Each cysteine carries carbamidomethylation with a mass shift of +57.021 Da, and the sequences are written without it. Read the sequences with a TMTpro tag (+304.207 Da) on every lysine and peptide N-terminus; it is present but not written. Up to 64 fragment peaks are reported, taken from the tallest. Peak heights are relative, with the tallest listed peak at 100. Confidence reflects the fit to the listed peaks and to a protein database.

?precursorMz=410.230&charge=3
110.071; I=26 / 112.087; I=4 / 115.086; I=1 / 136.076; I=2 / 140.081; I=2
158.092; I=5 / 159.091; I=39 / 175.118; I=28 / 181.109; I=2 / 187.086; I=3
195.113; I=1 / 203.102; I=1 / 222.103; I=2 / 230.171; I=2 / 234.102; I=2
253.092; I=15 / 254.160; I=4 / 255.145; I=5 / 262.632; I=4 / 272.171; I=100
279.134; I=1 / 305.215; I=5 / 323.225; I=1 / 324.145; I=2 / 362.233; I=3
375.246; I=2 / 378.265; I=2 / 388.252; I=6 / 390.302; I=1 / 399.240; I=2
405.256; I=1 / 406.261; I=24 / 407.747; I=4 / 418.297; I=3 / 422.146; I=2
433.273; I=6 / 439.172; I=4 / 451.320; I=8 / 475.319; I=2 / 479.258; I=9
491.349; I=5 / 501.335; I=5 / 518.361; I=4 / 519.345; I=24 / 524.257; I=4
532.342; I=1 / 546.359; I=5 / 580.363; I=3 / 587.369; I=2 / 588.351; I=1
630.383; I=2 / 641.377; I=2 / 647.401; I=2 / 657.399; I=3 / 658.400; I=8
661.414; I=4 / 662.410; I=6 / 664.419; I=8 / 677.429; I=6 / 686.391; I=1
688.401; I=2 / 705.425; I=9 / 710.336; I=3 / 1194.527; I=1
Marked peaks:
| m/z | ion |
|---|---|
| 175.118 | y1 |
| 272.171 | y2 |
| 524.257 | y4 |
| 262.632 | y4++ |
| 710.336 | y5 |
| 406.261 | b1 |
| 519.345 | b2 |
| 705.425 | b3 |
| 479.258 | b5++ |
| 158.092 | y1-NH3 |
| 254.160 | y2-H2O |
| 255.145 | y2-NH3 |
| 501.335 | b2-H2O |
| 378.265 | a1 |
| 491.349 | a2 |
| 677.429 | a3 |
| 253.092 | int HD |
| 324.145 | int WH |
| 439.172 | int WHD |
| 110.071 | immonium H |
| 112.087 | immonium R-NH3 |
| 159.091 | immonium W |
| 305.215 | intact tag |
Best match: TLWHDPR 98%
Share of listed intensity explained: 74%; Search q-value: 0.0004; Precursor neutral mass: 1227.668 Da; Stretches of unproven order: H4-D5

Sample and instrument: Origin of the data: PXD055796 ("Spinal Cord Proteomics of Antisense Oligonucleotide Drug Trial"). The sample originates from Homo sapiens. The sample: run type: fraction series; material: spinal cord tissue; extract: high-pH reversed-phase peptide fraction; fraction: 86. The enzyme used for digestion was trypsin. Note that the data were acquired on Orbitrap Astral with HCD fragmentation.